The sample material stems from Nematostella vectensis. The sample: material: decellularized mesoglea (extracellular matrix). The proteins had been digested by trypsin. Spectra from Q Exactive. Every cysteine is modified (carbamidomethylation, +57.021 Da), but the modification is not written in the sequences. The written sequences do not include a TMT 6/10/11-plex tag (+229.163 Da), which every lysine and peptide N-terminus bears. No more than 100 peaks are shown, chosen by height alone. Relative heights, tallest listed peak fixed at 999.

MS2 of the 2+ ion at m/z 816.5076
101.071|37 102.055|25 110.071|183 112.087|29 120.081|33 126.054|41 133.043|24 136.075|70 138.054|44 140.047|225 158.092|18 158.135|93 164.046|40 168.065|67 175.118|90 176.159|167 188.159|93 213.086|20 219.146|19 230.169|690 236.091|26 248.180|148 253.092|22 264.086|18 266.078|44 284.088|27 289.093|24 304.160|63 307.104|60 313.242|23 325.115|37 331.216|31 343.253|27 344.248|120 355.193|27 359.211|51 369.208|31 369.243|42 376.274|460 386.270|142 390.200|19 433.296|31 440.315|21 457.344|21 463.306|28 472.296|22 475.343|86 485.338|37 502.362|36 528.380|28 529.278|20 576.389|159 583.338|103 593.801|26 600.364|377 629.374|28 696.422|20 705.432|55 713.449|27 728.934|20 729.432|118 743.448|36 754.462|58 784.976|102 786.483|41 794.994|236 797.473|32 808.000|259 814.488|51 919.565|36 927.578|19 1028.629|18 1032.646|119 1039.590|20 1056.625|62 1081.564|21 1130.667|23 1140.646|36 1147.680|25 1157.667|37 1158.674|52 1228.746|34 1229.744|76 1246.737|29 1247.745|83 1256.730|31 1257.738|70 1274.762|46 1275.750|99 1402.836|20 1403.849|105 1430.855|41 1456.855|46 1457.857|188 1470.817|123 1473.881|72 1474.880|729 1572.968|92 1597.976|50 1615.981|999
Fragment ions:
- y1 +K, 376.274
- y2 +V, 475.343
- y3 +T, 576.389
- y4 +E, 705.432
- y6 +TL, 919.565
- y7 +L, 1032.646
- y8 +D, 1147.680
- y9 +V, 1246.737
- b1 +R, 386.270
- b2 +V, 485.338
- b3 +D, 600.364
- b4 +L, 713.449
- b5 +T, 814.488
- b6 +L, 927.578
- b7 +E, 1056.625
- b8 +T, 1157.667
- b9 +V, 1256.730
- b3-NH3, 583.338
- b4-NH3, 696.422
- b5-NH3, 797.473
- b7-NH3, 1039.590
- b8-NH3, 1140.646
- a2, 457.344
- a7, 1028.629
- a9, 1228.746
- imm(E), 102.055
- imm(R-NH3), 112.087
- tag ion, 230.169
- b8 isotope, 1158.674
Peptide: RVDLTLETVK, firm, 99%
Formula: C67[13C]8H132N16[15N]2O21 | Calculated mass: 1631.0024 Da | Error: -1.0 ppm | Bonds covered: 9 of 9 | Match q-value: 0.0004 | Protein match: Uncharacterized protein (NEMVEDRAFT_v1g207976, A7S7G8) | Location: 195-204 | Species: Nematostella vectensis | Measured neutral mass: 1631.001 Da